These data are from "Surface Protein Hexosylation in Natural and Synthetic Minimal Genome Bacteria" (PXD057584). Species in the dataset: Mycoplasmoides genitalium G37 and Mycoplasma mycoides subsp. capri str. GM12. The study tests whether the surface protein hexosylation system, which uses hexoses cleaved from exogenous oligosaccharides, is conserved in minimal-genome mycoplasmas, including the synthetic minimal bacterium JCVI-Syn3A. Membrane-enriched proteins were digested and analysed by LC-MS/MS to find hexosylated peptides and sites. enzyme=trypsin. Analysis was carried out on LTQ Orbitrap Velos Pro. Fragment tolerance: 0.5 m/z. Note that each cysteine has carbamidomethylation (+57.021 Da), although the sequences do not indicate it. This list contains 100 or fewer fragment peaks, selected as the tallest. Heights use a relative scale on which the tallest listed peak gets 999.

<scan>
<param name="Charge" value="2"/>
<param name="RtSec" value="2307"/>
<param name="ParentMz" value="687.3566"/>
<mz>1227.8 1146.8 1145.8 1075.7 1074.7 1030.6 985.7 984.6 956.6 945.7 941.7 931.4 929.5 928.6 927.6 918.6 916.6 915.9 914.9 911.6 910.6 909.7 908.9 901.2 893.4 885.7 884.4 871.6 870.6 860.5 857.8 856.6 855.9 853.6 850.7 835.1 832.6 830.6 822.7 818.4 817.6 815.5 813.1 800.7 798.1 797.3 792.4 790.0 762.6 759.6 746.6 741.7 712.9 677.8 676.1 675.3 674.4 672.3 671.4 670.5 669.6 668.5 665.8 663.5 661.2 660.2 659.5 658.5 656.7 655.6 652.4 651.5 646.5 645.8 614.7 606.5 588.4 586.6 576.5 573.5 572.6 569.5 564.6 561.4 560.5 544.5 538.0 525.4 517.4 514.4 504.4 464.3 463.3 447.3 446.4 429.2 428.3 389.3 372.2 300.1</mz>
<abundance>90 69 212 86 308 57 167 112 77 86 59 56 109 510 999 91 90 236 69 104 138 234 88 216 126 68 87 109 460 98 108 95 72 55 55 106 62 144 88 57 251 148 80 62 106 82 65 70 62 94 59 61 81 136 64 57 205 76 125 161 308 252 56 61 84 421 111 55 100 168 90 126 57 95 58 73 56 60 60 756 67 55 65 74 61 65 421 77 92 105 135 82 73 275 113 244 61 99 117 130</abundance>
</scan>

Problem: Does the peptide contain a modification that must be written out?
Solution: None to report.

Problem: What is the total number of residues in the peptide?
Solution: Its length is 13 residues.

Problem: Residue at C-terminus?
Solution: K (lysine).

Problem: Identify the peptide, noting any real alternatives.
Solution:
1. DIAFGPVNLGENK (99%)

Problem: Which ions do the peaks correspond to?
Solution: {"300.1": "b3+", "372.2": "y3-H2O+", "429.2": "b4-H2O+ or y4-H2O+", "447.3": "y4+ or b4+", "464.3": "y9++", "504.4": "b5+", "538.0": "y10++", "560.5": "y5+", "573.5": "y11++", "674.4": "y6+", "675.3": "y6+ 13C", "853.6": "y8-NH3+", "870.6": "y8+", "871.6": "y8+ 13C", "909.7": "b9-H2O+ or y9-H2O+", "927.6": "y9+", "928.6": "y9+ 13C", "956.6": "a10+", "984.6": "b10+", "1074.7": "y10+", "1075.7": "y10+ 13C", "1145.8": "y11+", "1146.8": "y11+ 13C", "1227.8": "b12+"}

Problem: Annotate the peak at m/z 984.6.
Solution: Peak m/z 984.6 -> b10+: the first 10 residues (DIAFGPVNLG), charge 1+.

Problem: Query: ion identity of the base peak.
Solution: The m/z 927.6 peak is y9+, meaning the last 9 residues (GPVNLGENK), charge 1+.